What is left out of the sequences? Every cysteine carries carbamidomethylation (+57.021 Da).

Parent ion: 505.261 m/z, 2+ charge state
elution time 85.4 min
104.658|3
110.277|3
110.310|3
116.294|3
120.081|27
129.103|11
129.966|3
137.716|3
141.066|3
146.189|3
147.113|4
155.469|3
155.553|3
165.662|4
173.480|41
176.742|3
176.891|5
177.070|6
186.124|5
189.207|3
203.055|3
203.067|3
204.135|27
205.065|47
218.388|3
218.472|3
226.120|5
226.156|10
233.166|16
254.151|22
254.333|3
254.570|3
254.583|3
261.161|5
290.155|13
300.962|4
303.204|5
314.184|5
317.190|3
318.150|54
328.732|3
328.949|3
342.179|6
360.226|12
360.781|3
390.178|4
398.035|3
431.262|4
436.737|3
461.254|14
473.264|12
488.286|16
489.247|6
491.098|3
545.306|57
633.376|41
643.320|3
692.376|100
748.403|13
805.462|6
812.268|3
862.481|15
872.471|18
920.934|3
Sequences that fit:
1. M(ox)GLFGGAGVGK (almost certain)
Modifications: oxidation on M1
Matched intensity: 64%
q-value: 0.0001
Taxon: Nitratidesulfovibrio vulgaris
Measured neutral mass: 1008.507 Da
Order taken from the database: none
Peak assignments:
  120.081 Imm-F
  129.103 y(1)-H2O
  141.066 b(2)-CH4SO
  147.113 y(1)
  177.070 a(2)
  186.124 y(2)-H2O
  204.135 y(2)
  205.065 b(2)
  233.166 internal-LF-CO
  254.151 b(3)-CH4SO
  261.161 internal-LF
  290.155 a(3)
  303.204 y(3)
  318.150 b(3)
  360.226 y(4)
  431.262 y(5)
  473.264 precursor-CH4SO^2
  488.286 y(6)
  545.306 y(7)
  643.320 b(8)-CH4SO
  692.376 y(8)
  805.462 y(9)
  862.481 y(10)

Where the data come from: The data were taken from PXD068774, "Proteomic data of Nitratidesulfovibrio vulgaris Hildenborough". Sample: Nitratidesulfovibrio vulgaris str. Hildenborough. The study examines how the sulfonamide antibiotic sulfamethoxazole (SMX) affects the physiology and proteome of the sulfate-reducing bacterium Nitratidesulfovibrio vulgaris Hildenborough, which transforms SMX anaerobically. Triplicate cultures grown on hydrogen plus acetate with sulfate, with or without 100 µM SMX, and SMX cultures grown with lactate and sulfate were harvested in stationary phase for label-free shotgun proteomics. For digestion, trypsin was used. MS2 spectra: HCD, acquired on Orbitrap Fusion.